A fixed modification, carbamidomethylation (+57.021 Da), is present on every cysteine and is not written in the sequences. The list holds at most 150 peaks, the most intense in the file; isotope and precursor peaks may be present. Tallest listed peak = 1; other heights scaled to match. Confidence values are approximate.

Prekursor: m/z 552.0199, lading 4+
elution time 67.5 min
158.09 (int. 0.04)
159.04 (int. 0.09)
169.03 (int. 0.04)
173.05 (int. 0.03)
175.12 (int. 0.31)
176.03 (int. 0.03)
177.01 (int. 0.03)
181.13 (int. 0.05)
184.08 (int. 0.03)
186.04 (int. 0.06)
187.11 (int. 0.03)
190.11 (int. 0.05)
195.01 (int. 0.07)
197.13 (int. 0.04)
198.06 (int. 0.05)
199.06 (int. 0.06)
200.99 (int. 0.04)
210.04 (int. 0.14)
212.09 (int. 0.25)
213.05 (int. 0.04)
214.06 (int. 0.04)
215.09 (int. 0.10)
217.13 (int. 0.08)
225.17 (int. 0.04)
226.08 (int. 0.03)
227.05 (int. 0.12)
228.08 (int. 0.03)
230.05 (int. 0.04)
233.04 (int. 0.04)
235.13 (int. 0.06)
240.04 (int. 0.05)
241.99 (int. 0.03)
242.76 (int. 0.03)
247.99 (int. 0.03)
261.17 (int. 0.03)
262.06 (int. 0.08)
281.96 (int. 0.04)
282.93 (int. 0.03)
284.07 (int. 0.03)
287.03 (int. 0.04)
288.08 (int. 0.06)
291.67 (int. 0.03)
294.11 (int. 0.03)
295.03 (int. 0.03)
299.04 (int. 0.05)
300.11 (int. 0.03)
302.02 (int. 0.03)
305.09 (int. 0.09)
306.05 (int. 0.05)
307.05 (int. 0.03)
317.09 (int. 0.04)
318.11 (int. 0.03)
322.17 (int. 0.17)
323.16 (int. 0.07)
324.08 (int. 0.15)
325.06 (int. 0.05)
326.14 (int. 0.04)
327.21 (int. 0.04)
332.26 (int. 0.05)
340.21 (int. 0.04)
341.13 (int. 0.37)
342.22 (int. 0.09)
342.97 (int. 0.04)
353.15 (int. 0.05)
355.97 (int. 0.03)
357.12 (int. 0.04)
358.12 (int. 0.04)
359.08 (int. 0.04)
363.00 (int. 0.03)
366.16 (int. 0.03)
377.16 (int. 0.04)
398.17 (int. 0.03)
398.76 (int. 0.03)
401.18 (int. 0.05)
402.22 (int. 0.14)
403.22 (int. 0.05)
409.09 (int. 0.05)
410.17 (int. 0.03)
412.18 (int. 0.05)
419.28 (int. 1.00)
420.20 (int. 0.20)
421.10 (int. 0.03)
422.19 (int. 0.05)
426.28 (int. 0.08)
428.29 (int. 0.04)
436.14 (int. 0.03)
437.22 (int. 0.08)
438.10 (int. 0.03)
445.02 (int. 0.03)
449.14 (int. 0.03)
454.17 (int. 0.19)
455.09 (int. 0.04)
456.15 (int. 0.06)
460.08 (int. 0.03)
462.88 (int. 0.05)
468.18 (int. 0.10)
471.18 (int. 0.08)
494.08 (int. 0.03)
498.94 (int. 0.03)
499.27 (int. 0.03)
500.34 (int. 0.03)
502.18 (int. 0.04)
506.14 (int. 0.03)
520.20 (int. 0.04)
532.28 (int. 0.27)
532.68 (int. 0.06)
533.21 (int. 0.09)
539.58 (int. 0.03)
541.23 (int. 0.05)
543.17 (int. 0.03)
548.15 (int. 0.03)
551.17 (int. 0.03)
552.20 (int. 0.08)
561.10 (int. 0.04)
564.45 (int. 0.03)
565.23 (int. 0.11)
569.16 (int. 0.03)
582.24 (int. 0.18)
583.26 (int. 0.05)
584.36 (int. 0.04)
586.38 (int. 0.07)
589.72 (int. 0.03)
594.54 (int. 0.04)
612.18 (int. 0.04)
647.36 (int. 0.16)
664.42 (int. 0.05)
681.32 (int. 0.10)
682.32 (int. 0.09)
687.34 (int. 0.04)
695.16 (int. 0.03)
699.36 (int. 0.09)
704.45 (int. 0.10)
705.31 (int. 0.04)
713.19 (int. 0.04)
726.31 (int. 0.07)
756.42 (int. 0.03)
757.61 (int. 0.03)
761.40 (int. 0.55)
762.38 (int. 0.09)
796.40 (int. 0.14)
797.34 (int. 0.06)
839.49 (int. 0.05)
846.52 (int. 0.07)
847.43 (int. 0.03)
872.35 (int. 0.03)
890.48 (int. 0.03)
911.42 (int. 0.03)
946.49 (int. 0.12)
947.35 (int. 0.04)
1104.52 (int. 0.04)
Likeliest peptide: NPELQVDFGTGTGQGGDIPFR, probability 99%
Modified residues: none; Elemental formula: C96H145N27O33; Explained intensity: 48%; Observed mass: 2204.050 Da
Fragment ions: y1 at 175.12, y2 at 322.17, y3 at 419.28, y3++ at 210.04, y4 at 532.28, y5 at 647.36, y6 at 704.45, y7 at 761.40, y9 at 946.49, y11 at 1104.52, b2 at 212.09, b3 at 341.13, b4 at 454.17, b5 at 582.24, b6 at 681.32, b7 at 796.40, y2-NH3 at 305.09, y3-NH3 at 402.22, b5-NH3 at 565.23, a2 at 184.08, b3-NH3 or y5++ at 324.08, y3-NH3 iso1 at 403.22, y3 iso1 at 420.20, b4 iso1 at 455.09, b5 iso1 at 583.26, y7 iso1 at 762.38, b7 iso1 at 797.34, y9 iso1 at 947.35

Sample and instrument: Protein cleavage by trypsin. Fragment ions were generated by HCD. MS2 resolution: low (0.5 m/z tolerance).